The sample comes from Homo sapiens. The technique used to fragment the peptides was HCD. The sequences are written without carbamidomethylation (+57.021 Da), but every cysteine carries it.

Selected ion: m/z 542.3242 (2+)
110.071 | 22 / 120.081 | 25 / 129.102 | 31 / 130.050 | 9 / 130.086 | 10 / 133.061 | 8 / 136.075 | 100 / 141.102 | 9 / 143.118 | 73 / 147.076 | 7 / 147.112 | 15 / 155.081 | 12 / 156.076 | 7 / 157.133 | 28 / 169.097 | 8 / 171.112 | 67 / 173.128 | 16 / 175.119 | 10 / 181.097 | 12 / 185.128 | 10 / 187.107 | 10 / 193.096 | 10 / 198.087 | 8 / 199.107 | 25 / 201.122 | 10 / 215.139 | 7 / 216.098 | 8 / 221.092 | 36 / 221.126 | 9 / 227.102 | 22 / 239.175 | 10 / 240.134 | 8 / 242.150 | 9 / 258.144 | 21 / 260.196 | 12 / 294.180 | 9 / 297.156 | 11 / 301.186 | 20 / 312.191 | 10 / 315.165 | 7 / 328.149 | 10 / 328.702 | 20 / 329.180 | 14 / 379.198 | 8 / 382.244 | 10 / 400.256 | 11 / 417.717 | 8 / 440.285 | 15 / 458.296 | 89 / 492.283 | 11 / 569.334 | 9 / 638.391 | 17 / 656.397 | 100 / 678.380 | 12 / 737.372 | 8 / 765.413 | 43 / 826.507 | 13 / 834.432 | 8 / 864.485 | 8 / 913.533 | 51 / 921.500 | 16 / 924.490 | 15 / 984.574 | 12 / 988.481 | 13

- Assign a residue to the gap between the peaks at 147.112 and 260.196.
  For a gap of 113.084, the match is leucine or isoleucine (L/I), with residue mass 113.084.

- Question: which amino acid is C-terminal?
  K, that is, lysine.

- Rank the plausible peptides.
  1) VASGLPTPTIK [0.99]

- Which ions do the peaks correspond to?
  147.11 y1 +K, 260.20 y2 +I, 458.30 y4 +PT, 656.40 y6 +PT, 328.70 y6++, 826.51 y8 +GL, 913.53 y9 +S, 984.57 y10 +A, 171.11 b2 +VA, 258.14 b3 +S, 315.17 b4 +G, 129.10 y1-H2O, 130.09 y1-NH3, 440.29 y4-H2O, 638.39 y6-H2O, 240.13 b3-H2O, 297.16 b4-H2O, 143.12 a2, 181.10 int PT-H2O, 198.09 int ASG-H2O, 199.11 int PT, 215.14 int TI, 216.10 int ASG, 294.18 int LPT-H2O, 312.19 int LPT, 329.18 int ASGL

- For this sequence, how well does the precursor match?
  Theory gives m/z 542.3241; the error is then +0.3 ppm.